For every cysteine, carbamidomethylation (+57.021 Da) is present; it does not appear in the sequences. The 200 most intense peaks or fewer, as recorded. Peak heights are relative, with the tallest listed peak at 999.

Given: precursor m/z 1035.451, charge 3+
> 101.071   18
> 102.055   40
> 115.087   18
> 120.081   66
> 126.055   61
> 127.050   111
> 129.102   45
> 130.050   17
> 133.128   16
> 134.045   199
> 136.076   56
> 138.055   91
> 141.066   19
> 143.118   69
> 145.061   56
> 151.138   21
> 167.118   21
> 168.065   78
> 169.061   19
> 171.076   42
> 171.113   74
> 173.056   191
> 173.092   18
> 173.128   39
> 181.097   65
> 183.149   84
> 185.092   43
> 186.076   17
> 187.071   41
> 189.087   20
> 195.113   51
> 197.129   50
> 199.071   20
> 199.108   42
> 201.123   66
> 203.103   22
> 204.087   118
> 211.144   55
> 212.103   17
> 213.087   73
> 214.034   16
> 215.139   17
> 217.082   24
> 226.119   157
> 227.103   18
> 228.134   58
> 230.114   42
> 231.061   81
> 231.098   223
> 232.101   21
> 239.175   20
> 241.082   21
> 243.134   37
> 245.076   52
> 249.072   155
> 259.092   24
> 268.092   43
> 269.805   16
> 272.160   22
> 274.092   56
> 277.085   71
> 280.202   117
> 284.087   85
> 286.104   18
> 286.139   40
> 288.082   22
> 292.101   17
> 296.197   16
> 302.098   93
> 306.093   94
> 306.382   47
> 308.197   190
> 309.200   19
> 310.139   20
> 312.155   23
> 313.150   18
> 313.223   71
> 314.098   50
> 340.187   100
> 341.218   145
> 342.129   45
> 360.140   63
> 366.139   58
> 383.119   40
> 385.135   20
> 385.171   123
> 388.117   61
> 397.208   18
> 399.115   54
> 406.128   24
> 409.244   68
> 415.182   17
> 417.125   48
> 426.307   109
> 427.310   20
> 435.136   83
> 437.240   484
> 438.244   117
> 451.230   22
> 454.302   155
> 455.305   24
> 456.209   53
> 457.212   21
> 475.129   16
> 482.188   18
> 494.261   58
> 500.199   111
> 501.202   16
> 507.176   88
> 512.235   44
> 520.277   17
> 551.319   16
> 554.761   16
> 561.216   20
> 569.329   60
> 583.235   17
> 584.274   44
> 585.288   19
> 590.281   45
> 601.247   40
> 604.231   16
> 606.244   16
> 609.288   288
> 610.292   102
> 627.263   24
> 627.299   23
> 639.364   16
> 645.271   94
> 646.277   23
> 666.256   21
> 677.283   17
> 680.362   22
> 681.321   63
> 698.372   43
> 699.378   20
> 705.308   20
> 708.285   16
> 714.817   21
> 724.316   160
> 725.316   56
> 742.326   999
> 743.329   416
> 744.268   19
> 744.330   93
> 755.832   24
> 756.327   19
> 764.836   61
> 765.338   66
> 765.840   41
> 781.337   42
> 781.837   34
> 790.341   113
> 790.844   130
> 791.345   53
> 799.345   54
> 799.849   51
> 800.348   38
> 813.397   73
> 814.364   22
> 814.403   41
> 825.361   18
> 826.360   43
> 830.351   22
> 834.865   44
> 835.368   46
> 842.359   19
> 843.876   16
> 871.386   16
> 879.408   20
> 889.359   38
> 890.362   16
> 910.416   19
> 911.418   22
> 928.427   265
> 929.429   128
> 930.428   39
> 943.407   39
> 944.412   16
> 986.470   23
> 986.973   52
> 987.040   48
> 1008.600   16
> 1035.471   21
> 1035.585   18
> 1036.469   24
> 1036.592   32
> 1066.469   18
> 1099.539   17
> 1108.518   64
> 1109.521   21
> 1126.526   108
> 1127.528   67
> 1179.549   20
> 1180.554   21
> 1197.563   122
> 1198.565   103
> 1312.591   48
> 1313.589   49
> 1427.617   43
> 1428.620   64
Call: LGLGIDEDDPTADDTSAAVTEEM(+15.99)PPLEGDD
Confidence: 99%
Lower-ranked matches: none close
PTMs: oxidation on M23
Monoisotopic mass: 3103.3187 Da
Intensity explained: 58%
Bond coverage: 18 of 29
Organism: Homo sapiens
Order not fixed by the main ion series: L1-G2, L3-G4, P10-T11, T15-E22, P25-L26
Marked peaks:
mz,ion
742.326,y7
437.240,PPLE internal
743.329,y7 13C
609.288,PPLEGD internal
928.427,b9
134.045,y1
308.197,PPL internal
724.316,y7-18
249.072,y2
454.302,b5
341.218,b4
929.429,b9 13C
385.171,DPTA internal
1197.563,b12
438.244,PPLE internal 13C
500.199,PTADD internal
426.307,a5
1126.526,b11
1198.565,b12 13C
610.292,PPLEGD internal 13C
340.187,PLE internal
306.093,y3
645.271,y6
302.098,ADD internal
744.330,y7 13C2
507.176,TEEM(+15.99) internal
435.136,y4
231.061,y2-18
171.113,b2
813.397,b8
313.223,a4
143.118,a2
1127.528,b11 13C
1428.620,b14 13C
1108.518,b11-18
360.140,TEE internal
388.117,EEM(+15.99)-18 internal
569.329,b6
494.261,PPLEG internal
228.134,GLG internal
725.316,y7-18 13C
1313.589,b13 13C
1312.591,b13
417.125,y4-18
342.129,TEE-18 internal
512.235,PLEGD internal
1427.617,b14
698.372,b7
230.114,SAA internal
814.403,b8 13C
601.247,PTADDT internal
286.139,GID internal
102.055,immonium E
930.428,b9 13C2
889.359,y8
627.263,y6-18
406.128,EEM(+15.99) internal
455.305,b5 13C
646.277,y6 13C
680.362,b7-18
288.082,y3-18
272.160,AVT internal
1180.554,b12-18 13C
1109.521,b11-18 13C
1179.549,b12-18
427.310,a5 13C
699.378,b7 13C
309.200,PPL internal 13C
910.416,b9-18
825.361,y8-64
397.208,PLEG internal
415.182,GIDE internal
212.103,SAA-18 internal
501.202,PTADD internal 13C
551.319,b6-18
890.362,y8 13C
475.129,DEDD internal

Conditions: The sample derives from Homo sapiens. The study maps site-specific nuclear protein phosphorylation in resting T lymphocytes and in T lymphocytes stimulated with IL-2 for five minutes. SILAC labelling mixes both states in every run, and phosphopeptides were enriched with TiO2. The experiment was done in three biological replicates, each fractionated into several runs. Conditions of this sample: material: T lymphocyte nuclei; silac mix: resting vs IL-2 stimulated 5 min. Fragmentation was done with HCD.